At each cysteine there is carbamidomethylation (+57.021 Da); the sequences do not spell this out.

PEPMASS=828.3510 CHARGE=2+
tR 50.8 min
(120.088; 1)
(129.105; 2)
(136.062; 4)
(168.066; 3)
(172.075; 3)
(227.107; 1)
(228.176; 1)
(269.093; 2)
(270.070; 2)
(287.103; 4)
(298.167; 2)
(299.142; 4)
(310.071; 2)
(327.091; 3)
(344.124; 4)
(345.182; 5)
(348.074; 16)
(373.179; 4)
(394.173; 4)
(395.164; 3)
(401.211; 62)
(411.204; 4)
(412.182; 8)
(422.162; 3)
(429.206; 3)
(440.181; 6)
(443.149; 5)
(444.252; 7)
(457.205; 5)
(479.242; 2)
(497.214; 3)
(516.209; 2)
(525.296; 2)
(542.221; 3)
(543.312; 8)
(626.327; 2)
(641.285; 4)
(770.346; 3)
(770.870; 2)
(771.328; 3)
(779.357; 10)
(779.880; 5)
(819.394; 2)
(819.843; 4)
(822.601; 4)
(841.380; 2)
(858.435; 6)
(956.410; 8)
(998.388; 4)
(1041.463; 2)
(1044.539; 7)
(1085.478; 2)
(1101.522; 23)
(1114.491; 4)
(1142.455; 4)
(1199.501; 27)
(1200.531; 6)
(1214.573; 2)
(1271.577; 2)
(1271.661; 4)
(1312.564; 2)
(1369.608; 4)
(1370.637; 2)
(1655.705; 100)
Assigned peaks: b2 (172.075); b3-H2O (269.093); b3-NH3 (270.070); b3 (287.103); b4-NH3 (327.091); b4 (344.124); y3-H3PO4 (345.182); b5-NH3 (440.181); y3 (443.149); y4-H3PO4 (444.252); b5 (457.205); y4 (542.221); y5-H3PO4 (543.312); y5 (641.285); y6 (770.346); y14 2+ (771.328); p-H3PO4 2+ (779.357); p-NH3 2+ (819.843); y7-H3PO4 (858.435); y7 (956.410); b10-NH3 (998.388); y10-H3PO4 (1101.522); b11 (1114.491); y9 (1142.455); y10 (1199.501); y11 (1312.564); y12 (1369.608); p (1655.705)
Proposed peptide: NGDGLGGEWEVVS[+79.9663]EK
How sure: 99%
Modified residues: phosphorylation on S13
Molecular formula: C67H103N18O29P
Bonds covered: 11 of 14

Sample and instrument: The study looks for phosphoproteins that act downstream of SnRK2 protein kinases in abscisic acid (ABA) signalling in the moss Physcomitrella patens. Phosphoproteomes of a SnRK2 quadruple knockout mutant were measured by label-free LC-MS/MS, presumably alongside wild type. Digestion of the proteins employed trypsin. Instrument for these spectra: TripleTOF 5600.